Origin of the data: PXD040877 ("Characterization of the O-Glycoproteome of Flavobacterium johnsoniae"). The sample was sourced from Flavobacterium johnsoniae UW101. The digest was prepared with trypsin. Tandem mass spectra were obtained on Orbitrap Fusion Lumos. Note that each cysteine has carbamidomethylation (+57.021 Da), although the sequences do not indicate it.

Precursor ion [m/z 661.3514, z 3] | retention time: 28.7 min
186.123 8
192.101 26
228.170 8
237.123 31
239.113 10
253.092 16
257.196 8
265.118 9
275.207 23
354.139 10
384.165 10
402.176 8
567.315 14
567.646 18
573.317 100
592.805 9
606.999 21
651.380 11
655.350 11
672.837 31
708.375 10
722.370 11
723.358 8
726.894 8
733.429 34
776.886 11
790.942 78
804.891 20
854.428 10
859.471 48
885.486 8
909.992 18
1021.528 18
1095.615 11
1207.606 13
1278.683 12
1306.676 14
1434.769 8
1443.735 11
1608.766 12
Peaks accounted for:
ion	m/z
y2 +KK	275.207
y6	651.380
y8 +SF	885.486
y10 +PL	1095.615
y13 2+ +TIR	733.429
y14 2+ +D	790.942
y15 2+ +H	859.471
y15 3+	573.317
y16 2+ +T	909.992
y16 3+	606.999
b2 +YT	265.118
b3 +H	402.176
b10 2+	592.805
b14	1608.766
b14 2+	804.891
b15 2+ +V	854.428
y2-H2O	257.196
b3-H2O	384.165
a2	237.123
precursor-H2O 3+	655.350
int. VK	228.170
int. TH	239.113
int. HD	253.092
int. THD	354.139
Peptide: YTHDTIRPLSFYGGVKK
Estimated confidence: 0.99
PTMs: none; Molecular formula: C92H140N24O25; Precursor error: -4.9 ppm; Backbone bonds with an ion: 10 of 16; Observed mass: 1981.032 Da; Stretches of unproven order: T5-R7, P8-L9, Y12-G14